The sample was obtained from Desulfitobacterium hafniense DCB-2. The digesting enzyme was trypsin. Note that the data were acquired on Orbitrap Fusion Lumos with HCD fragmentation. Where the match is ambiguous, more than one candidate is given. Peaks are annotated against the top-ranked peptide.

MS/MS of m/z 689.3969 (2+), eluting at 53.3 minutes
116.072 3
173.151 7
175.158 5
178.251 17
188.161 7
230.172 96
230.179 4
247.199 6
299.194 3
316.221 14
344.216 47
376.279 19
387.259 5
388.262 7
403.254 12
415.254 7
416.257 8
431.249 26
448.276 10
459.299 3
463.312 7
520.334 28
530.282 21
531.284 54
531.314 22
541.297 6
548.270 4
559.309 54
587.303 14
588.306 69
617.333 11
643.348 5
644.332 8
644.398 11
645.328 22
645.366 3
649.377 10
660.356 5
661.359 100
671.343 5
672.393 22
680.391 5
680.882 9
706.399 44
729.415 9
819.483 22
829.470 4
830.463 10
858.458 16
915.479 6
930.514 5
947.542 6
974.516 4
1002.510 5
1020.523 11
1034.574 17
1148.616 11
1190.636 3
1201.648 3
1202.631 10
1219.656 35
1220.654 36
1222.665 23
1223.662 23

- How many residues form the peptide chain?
  Peptide length = 9 residues.

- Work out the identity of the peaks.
  230.172 is cleaved tag; 559.309 is b3; 344.216 is b1; 706.399 is y5; 520.334 is y3; 431.249 is b2; 819.483 is y6; 531.314 is a3; 672.393 is b4; 376.279 is y1; 1034.574 is y8; 858.458 is b6; 316.221 is a1; 403.254 is a2; 644.398 is a4; 649.377 is y4; 830.463 is a6; 729.415 is b5; 680.882 is precursor-NH3++; 463.312 is y2; 541.297 is b3-H2O; 915.479 is b7; 947.542 is y7; 680.391 is precursor-H2O++; 1002.510 is b8; 930.514 is y7-NH3; 974.516 is a8

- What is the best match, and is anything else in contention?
  [+229.1629]-NSQIGEGSK[+229.1629] (0.99)

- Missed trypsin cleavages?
  No, none.